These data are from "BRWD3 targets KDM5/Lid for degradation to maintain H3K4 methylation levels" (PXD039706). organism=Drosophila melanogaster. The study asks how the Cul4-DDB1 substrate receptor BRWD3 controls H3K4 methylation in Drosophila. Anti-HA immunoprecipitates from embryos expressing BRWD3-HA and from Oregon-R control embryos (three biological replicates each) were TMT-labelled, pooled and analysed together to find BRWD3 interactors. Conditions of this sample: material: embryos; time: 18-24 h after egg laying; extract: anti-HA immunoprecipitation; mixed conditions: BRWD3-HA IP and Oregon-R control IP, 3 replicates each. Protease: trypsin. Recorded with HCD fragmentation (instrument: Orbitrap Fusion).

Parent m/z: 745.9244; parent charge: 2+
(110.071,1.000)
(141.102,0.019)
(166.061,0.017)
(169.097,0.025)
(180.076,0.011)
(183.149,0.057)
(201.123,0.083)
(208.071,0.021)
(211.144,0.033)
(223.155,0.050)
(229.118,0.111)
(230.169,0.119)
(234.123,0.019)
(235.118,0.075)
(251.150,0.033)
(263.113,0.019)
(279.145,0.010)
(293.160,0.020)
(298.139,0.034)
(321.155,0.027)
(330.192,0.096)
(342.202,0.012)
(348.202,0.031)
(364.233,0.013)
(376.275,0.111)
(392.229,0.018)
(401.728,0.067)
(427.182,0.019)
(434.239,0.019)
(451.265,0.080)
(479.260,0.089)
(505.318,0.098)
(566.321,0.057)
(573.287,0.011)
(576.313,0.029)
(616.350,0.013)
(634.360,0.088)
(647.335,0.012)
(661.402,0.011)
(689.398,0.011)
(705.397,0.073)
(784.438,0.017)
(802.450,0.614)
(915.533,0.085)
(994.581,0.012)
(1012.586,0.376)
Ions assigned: [(110.071, "imm. H"), (141.102, "internal PA-CO"), (169.097, "internal PA"), (183.149, "internal PL-CO"), (201.123, "a2"), (211.144, "internal PL"), (223.155, "internal LH-CO"), (229.118, "b2"), (230.169, "intact tag"), (235.118, "internal HP"), (251.150, "internal LH"), (298.139, "internal PAE"), (342.202, "b3"), (348.202, "internal LHP"), (364.233, "internal LLH"), (376.275, "y1"), (401.728, "y5++"), (427.182, "internal PAEE"), (451.265, "a4"), (479.260, "b4"), (505.318, "y2"), (566.321, "y8-H2O++"), (576.313, "b5"), (616.350, "y3-H2O"), (634.360, "y3"), (661.402, "a6"), (689.398, "b6"), (705.397, "y4"), (784.438, "y5-H2O"), (802.450, "y5"), (915.533, "y6"), (994.581, "y7-H2O"), (1012.586, "y7")]
Possible sequences:
  DLLHPLPAEEK(tmt) | confident, 99%
PTMs: a TMT 6/10/11-plex tag on K11 | Error: -0.1 ppm | Bond coverage: 9 of 10 | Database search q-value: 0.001